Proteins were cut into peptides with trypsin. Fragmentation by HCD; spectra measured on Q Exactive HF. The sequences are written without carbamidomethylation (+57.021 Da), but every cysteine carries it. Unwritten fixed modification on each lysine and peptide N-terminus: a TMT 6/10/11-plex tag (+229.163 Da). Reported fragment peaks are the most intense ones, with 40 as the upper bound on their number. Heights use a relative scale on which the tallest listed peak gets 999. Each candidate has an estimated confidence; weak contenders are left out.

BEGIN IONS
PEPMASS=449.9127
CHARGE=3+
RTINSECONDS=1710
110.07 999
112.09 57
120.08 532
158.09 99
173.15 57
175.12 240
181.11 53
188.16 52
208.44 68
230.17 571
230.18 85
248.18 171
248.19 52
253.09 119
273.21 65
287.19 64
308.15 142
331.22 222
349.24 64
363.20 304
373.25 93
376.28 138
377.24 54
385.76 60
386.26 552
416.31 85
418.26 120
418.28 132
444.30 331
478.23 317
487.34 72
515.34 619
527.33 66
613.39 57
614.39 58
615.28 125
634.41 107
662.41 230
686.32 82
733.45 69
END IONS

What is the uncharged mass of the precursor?
1346.716 Da, i.e. (m/z − 1.00728) × 3.

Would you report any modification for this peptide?
The answer is no.

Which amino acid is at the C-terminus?
Arginine, written R.

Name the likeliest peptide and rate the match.
1. TIAFAHDSTR: 99%

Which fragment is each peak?
- y1, 175.12
- y3, 363.20
- y4, 478.23
- y5, 615.28
- y5(2+), 308.15
- y6, 686.32
- b1, 331.22
- b2, 444.30
- b3, 515.34
- b4, 662.41
- b5, 733.45
- y1-NH3, 158.09
- a2, 416.31
- a3, 487.34
- a4, 634.41
- int. HD, 253.09
- H immonium, 110.07
- R-NH3 immonium, 112.09
- F immonium, 120.08
- cleaved tag, 230.17

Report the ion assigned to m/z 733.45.
The signal at m/z 733.45 corresponds to b5, namely the first 5 residues (TIAFA), charge 1+.